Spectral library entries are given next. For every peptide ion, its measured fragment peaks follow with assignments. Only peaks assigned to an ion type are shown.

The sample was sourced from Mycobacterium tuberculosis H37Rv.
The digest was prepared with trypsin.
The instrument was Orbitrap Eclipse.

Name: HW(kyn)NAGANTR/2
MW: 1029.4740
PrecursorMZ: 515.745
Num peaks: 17
110.071 75 immonium H
129.066 2 AG internal
175.119 10 y1+
310.129 4 b2-H2O+
328.141 32 b2+
424.172 12 b3-H2O+
461.251 3 y4+
501.242 3 y5-NH3+
506.738 17 parent-H2O++
513.220 3 b4+
518.268 15 y5+
589.305 25 y6+
686.321 8 y7-NH3+
703.349 100 y7+
875.410 4 y8-H2O+
876.396 18 y8-NH3+
893.424 83 y8+
Probability correct: 0.90